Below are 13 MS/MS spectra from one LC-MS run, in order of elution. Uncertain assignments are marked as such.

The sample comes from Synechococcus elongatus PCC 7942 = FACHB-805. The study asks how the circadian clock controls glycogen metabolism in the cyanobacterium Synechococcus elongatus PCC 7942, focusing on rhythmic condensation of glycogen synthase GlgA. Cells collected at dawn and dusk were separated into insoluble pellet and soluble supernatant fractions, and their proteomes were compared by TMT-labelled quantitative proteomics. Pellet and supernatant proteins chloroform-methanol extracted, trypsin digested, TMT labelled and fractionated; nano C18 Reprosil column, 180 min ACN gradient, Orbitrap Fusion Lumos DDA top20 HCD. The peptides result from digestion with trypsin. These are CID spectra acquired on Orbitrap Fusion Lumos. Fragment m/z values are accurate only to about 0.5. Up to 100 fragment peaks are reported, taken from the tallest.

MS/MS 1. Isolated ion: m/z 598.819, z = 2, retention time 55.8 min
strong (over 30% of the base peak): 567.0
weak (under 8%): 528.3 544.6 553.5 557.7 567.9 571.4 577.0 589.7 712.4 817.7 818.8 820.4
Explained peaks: -
Peptide: [+229.1629]-M[+15.9949]AYTPGVGR
Assignment confidence: 0.75
Other contenders: something unlisted 0.25
Neutral mass: 1195.623 Da

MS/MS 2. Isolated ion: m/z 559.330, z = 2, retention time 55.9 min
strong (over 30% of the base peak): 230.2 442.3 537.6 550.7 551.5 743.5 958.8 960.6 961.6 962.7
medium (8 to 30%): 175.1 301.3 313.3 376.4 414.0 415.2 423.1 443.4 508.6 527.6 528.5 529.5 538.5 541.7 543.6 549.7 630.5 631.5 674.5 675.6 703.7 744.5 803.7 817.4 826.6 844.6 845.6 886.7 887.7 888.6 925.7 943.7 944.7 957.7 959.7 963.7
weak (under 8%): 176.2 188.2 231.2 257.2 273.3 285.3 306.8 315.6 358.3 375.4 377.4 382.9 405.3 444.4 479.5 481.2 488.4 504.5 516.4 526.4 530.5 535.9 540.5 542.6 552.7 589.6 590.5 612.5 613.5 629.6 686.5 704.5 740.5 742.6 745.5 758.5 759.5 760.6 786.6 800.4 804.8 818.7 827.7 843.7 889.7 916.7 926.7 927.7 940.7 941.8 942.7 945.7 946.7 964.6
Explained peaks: 550.7 [precursor-H2O^2], 743.5 [b5], 844.6 [b6], 943.7 [b7], 630.5 [b4], 817.4 [y7], 826.6 [b6-H2O], 744.5 [b5 isotope], 925.7 [b7-H2O], 175.1 [y1], 944.7 [b7 isotope], 845.6 [b6 isotope], 301.3 [b1], 631.5 [b4 isotope], 358.3 [y3-NH3], 612.5 [b4-H2O], 375.4 [y3], 273.3 [a1], 686.5 [y6-NH3], 488.4 [y4]
Peptide: [+229.1629]-ANNTLTVR
Assignment confidence: 0.99
Calculated monoisotopic mass: 1116.6454 Da; Neutral mass: 1116.645 Da; Stretches of unproven order: N2-T4

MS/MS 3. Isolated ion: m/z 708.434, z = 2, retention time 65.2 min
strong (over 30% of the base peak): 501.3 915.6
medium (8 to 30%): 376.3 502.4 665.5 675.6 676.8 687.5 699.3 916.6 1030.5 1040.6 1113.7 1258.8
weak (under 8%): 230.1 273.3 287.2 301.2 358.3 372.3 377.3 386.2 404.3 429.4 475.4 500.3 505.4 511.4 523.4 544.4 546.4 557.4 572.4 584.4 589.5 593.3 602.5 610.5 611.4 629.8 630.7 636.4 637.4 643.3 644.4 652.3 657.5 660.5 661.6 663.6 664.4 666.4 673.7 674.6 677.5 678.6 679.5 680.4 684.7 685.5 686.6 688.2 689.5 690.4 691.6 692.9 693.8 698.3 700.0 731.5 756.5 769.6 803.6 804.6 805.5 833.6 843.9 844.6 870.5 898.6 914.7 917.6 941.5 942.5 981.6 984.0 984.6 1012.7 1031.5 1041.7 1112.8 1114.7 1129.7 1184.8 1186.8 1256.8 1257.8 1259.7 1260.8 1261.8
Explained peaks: 501.3 [b3], 915.6 [y7], 916.6 [y7 isotope], 376.3 [y1], 502.4 [b3 isotope], 1040.6 [b9], 1030.5 [y8], 699.3 [precursor-H2O^2], 386.2 [b2], 643.3 [y4-NH3], 660.5 [y4], 731.5 [y5], 685.5 [b5], 572.4 [b4], 844.6 [y6], 475.4 [y2], 1031.5 [y8 isotope], 756.5 [b6], 686.6 [b5 isotope], 1041.7 [b9 isotope], 941.5 [b8], 377.3 [y1 isotope], 1112.8 [y9-NH3], 644.4 [y4-NH3 isotope], 661.6 [y4 isotope], 942.5 [b8 isotope]
Peptide: [+229.1629]-GVN[+0.9840]ALANAVK[+229.1629]
Assignment confidence: 0.98
Calculated monoisotopic mass: 1414.8550 Da; Source protein: Chaperonin GroEL 2 (groEL2, Q5N3T6); Neutral mass: 1414.853 Da; Stretches of unproven order: G1-V2, N7-A8

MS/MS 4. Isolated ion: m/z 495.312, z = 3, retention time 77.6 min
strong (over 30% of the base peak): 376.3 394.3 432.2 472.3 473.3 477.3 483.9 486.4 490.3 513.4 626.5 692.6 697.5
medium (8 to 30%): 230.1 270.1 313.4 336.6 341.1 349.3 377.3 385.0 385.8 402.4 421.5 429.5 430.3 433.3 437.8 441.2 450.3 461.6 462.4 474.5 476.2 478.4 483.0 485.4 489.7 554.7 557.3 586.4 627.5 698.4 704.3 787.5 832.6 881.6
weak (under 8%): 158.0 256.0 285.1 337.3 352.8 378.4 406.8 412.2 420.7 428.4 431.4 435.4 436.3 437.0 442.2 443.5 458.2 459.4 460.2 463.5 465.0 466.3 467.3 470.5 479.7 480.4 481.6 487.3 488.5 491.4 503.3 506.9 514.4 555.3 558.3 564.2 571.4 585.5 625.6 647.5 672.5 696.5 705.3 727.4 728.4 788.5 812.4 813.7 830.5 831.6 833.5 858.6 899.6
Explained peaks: -
Peptide: unassigned
Neutral mass: 1482.914 Da

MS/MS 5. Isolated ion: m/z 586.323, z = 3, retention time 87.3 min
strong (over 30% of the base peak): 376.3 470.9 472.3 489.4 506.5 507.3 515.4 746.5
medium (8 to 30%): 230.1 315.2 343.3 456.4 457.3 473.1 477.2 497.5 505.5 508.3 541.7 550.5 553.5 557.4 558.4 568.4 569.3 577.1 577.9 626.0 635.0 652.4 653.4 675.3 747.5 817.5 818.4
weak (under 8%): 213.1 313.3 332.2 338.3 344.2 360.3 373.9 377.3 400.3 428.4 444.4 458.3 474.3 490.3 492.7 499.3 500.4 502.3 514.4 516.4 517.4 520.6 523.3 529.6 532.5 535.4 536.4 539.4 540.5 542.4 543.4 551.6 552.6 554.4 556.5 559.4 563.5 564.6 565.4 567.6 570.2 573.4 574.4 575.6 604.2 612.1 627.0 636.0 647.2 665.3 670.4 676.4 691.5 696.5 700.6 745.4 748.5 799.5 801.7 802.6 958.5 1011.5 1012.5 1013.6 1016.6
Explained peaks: 506.5 [y6^2], 746.5 [b6], 470.9 [b8^2], 507.3 [y2], 489.4 [y2-H2O], 376.3 [y1], 568.4 [y8-H2O^2], 817.5 [y4], 747.5 [b6 isotope], 652.4 [y3-H2O], 675.3 [b5], 626.0 [b10^2], 541.7 [y7^2], 818.4 [y4 isotope], 497.5 [y6-H2O^2], 508.3 [y2 isotope], 1011.5 [y6], 676.4 [b5 isotope], 670.4 [y3], 377.3 [y1 isotope], 799.5 [y4-H2O]
Peptide: [+229.1629]-GGLFAAPD[-18.0106]FYMK[+229.1629]
Assignment confidence: 0.85
Other contenders: something unlisted 0.15
Calculated monoisotopic mass: 1755.9424 Da; Source protein: D-fructose 1,6-bisphosphatase class 2/sedoheptulose 1,7-bisphosphatase (Synpcc7942_0505, Q31QY2); Neutral mass: 1755.947 Da; Stretches of unproven order: G1-A5, P7-D8

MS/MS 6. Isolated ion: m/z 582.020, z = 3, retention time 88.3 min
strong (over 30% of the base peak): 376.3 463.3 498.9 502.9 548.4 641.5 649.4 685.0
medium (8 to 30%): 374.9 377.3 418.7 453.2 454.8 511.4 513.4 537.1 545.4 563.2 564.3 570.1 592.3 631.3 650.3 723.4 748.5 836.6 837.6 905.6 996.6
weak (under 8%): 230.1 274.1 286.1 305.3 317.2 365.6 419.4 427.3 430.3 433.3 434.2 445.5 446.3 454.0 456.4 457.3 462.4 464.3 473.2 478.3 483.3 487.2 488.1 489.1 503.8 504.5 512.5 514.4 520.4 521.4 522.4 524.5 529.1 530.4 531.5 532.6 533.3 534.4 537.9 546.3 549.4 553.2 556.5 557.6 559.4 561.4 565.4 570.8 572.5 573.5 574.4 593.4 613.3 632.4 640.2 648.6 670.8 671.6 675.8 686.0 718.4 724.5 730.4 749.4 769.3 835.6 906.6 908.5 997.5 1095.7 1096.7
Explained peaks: 685.0 [b11^2], 548.4 [b8^2], 649.4 [y4], 376.3 [y1], 463.3 [y2], 641.5 [b10^2], 498.9 [b7^2], 836.6 [b6], 592.3 [y3], 723.4 [b5], 631.3 [y4-H2O], 513.4 [b3], 996.6 [b7], 418.7 [b6^2], 650.3 [y4 isotope], 374.9 [y5^2], 377.3 [y1 isotope], 454.8 [y6^2], 748.5 [y5], 837.6 [b6 isotope], 511.4 [y7^2], 997.5 [b7 isotope], 464.3 [y2 isotope], 908.5 [y6], 724.5 [b5 isotope], 632.4 [y4-H2O isotope], 593.4 [y3 isotope], 514.4 [b3 isotope], 730.4 [y5-H2O], 1095.7 [b8], 749.4 [y5 isotope], 1096.7 [b8 isotope]
Peptide: [+229.1629]-GLLPILC[+57.0215]VGESK[+229.1629]
Assignment confidence: 0.99
Calculated monoisotopic mass: 1743.0370 Da; Neutral mass: 1743.038 Da; Stretches of unproven order: G1-L3, P4-I5

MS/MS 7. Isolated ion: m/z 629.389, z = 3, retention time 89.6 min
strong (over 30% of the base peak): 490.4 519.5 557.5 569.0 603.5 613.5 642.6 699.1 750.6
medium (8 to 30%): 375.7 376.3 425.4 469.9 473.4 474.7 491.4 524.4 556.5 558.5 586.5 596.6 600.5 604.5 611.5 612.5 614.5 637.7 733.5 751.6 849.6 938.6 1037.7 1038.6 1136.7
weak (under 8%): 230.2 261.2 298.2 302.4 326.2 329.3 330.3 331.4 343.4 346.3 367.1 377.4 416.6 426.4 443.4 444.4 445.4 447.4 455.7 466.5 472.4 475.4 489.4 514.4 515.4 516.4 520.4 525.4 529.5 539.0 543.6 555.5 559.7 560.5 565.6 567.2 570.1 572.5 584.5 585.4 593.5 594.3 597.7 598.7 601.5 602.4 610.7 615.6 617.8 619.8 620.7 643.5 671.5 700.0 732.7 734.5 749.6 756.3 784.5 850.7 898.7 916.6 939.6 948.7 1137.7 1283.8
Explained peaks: 490.4 [y2], 569.0 [b9^2], 642.6 [b10^2], 699.1 [b11^2], 613.5 [b4], 519.5 [b8^2], 750.6 [y4], 603.5 [y3], 376.3 [y1], 425.4 [y5^2], 1037.7 [b8], 938.6 [b7], 614.5 [b4 isotope], 469.9 [b7^2], 473.4 [y2-NH3], 491.4 [y2 isotope], 1136.7 [b9], 751.6 [y4 isotope], 604.5 [y3 isotope], 637.7 [y9^2], 586.5 [y3-NH3], 733.5 [y4-NH3], 849.6 [y5], 474.7 [y6^2], 1038.6 [b8 isotope], 1137.7 [b9 isotope], 939.6 [b7 isotope], 330.3 [a1], 472.4 [y2-H2O], 514.4 [b3], 948.7 [y6], 734.5 [y4-NH3 isotope], 850.7 [y5 isotope], 377.4 [y1 isotope], 1283.8 [b10]
Peptide: [+229.1629]-QVGVPN[+0.9840]IVVFLNK[+229.1629]
Assignment confidence: 0.80
Other contenders: [+229.1629]-Q[+0.9840]VGVPNIVVFLNK[+229.1629] 0.15
Source protein: Elongation factor Tu (tuf, P33171); Neutral mass: 1885.145 Da

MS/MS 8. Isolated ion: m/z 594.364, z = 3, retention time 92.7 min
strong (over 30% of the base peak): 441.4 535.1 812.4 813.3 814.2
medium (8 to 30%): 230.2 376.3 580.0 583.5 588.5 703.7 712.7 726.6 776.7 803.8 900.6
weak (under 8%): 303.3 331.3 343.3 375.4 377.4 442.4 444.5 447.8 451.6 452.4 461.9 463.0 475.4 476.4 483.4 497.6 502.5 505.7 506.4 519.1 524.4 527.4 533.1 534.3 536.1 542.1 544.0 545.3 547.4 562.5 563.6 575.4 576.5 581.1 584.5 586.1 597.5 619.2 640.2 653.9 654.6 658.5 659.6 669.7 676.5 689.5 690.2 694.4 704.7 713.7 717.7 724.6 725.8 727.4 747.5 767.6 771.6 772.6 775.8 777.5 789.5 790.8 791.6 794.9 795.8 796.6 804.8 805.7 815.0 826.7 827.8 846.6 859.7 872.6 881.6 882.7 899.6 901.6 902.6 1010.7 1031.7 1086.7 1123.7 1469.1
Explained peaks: -
Peptide: not identified
Neutral mass: 1780.070 Da

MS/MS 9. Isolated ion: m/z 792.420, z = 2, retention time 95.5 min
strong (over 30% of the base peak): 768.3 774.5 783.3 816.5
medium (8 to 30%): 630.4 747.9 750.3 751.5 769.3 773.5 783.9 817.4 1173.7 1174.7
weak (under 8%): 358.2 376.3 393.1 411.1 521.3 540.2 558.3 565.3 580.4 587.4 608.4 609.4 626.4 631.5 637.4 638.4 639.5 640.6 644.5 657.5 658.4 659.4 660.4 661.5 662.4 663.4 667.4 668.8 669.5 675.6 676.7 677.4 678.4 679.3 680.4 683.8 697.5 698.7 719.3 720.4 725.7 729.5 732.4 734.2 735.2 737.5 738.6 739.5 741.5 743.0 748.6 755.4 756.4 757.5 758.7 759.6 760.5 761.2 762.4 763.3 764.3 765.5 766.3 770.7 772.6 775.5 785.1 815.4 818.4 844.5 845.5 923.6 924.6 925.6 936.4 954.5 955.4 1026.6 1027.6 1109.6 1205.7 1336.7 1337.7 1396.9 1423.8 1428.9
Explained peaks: 816.5 [b5], 768.3 [y7], 783.3 [precursor-H2O^2], 817.4 [b5 isotope], 769.3 [y7 isotope], 750.3 [y7-H2O], 1173.7 [b8], 630.4 [b4], 1174.7 [b8 isotope], 954.5 [y8], 1026.6 [b7], 558.3 [y5], 631.5 [b4 isotope], 1027.6 [b7 isotope], 1337.7 [b9 isotope], 955.4 [y8 isotope], 1336.7 [b9], 411.1 [y4], 936.4 [y8-H2O], 540.2 [y5-H2O]
Peptide: [+229.1629]-LSSLWPLM[+15.9949]YGTA
Assignment confidence: 0.75
Other contenders: something unlisted 0.25
Neutral mass: 1582.825 Da

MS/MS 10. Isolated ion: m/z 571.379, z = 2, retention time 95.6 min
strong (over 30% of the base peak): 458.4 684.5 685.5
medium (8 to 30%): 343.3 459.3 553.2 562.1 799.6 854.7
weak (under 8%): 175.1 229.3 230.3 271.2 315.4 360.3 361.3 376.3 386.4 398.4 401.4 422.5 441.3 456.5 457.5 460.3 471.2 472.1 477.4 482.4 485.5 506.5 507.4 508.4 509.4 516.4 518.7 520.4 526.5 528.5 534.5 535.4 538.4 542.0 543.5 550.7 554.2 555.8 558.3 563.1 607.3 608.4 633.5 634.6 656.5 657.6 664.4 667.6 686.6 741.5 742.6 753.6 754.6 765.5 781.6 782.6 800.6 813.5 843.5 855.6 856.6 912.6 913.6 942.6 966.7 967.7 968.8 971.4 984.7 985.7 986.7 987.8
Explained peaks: -
Peptide: no reliable match
Neutral mass: 1140.743 Da

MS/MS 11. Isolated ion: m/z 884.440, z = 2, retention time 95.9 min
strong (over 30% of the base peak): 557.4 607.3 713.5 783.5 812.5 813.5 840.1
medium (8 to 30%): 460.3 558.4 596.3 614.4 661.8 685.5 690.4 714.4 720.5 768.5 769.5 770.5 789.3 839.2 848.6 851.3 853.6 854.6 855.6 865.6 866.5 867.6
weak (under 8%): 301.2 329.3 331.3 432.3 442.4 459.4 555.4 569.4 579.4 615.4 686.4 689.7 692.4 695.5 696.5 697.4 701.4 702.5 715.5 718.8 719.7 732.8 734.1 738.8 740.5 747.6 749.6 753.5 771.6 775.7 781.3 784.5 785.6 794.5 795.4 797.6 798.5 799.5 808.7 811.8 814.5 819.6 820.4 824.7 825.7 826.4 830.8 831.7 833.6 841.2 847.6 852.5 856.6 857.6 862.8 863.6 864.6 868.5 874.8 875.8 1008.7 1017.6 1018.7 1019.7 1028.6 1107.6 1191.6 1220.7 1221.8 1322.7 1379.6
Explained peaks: 768.5 [b6], 697.4 [b5], 1322.7 [b10], 1379.6 [b11], 1028.6 [b8], 1191.6 [b9], 569.4 [b4], 864.6 [b7-NH3]
Peptide: [+229.1629]-GNPAQALM[+15.9949]YMGWIA
Assignment confidence: 0.80
Other contenders: something unlisted 0.20
Neutral mass: 1766.865 Da

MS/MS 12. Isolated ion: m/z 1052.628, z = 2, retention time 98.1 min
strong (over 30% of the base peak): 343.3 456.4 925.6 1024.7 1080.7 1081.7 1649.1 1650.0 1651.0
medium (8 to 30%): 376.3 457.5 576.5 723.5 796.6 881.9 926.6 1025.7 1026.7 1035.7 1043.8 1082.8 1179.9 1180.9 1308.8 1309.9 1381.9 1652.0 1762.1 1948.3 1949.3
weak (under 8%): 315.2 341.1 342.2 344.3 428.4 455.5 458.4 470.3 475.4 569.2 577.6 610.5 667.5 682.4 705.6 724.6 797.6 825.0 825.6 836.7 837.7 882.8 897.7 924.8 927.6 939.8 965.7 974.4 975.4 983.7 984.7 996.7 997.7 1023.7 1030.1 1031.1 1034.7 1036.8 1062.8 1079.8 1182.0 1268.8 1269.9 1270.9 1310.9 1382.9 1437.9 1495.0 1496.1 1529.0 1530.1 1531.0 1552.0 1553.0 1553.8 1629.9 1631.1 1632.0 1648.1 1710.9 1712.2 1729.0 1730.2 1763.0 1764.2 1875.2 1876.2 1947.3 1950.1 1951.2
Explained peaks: 1649.1 [y13], 1080.7 [y7], 1650.0 [y13 isotope], 456.4 [b2], 1024.7 [b8], 1081.7 [y7 isotope], 925.6 [b7], 343.3 [b1], 1025.7 [b8 isotope], 723.5 [y4], 926.6 [b7 isotope], 1179.9 [y8], 576.5 [y3], 376.3 [y1], 457.5 [b2 isotope], 796.6 [b6], 881.9 [y14^2], 1381.9 [b11], 1180.9 [y8 isotope], 1762.1 [y14], 1308.8 [y9], 1309.9 [y9 isotope], 1043.8 [precursor-H2O^2], 1763.0 [y14 isotope], 797.6 [b6 isotope], 724.6 [y4 isotope], 1552.0 [y12], 1530.1 [b12 isotope], 1529.0 [b12], 1729.0 [b14], 1268.8 [b10], 315.2 [a1], 1495.0 [y11], 836.7 [y5], 1631.1 [y13-H2O], 428.4 [a2], 1382.9 [b11 isotope], 1553.0 [y12 isotope], 577.6 [y3 isotope], 610.5 [b4], 1269.9 [b10 isotope], 475.4 [y2], 983.7 [y6], 1496.1 [y11 isotope], 667.5 [b5], 705.6 [y4-H2O], 1629.9 [b13], 984.7 [y6 isotope], 1437.9 [y10], 965.7 [y6-H2O]
Peptide: [+229.1629]-LLPGGEEVPFLFTVK[+229.1629]
Assignment confidence: 0.99
Calculated monoisotopic mass: 2103.2386 Da; Source protein: Photosystem II extrinsic protein O (psbO, P11472); Neutral mass: 2103.241 Da; Stretches of unproven order: none

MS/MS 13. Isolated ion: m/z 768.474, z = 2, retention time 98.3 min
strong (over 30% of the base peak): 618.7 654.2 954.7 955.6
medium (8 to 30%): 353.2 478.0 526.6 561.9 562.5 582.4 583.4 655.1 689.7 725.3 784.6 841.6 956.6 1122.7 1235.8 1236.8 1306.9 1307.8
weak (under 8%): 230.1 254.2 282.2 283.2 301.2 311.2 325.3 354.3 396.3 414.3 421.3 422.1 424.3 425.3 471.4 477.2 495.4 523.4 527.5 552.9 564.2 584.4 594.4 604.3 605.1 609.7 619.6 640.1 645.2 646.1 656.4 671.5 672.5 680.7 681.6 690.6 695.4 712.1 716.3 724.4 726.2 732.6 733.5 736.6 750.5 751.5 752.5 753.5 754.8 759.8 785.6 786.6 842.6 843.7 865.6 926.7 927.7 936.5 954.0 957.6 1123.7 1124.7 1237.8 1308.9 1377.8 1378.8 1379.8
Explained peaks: 954.7 [b7], 955.6 [b7 isotope], 582.4 [y7], 841.6 [b6], 1235.8 [b10], 1122.7 [b9], 1306.9 [b11], 784.6 [b5], 583.4 [y7 isotope], 1236.8 [b10 isotope], 1307.8 [b11 isotope], 1123.7 [b9 isotope], 842.6 [b6 isotope], 1377.8 [b12], 1378.8 [b12 isotope], 301.2 [y4], 671.5 [b4], 785.6 [b5 isotope], 752.5 [y9], 230.1 [y3], 414.3 [y5], 672.5 [b4 isotope], 753.5 [y9 isotope]
Peptide: [+229.1629]-LQSLLGLPAIAAAS[-18.0106]
Assignment confidence: 0.90
Calculated monoisotopic mass: 1534.9286 Da; Source protein: DRTGG domain-containing protein (Synpcc7942_0863, Q31PX6); Neutral mass: 1534.933 Da; Stretches of unproven order: L1-L4, P8-A9, A13-S14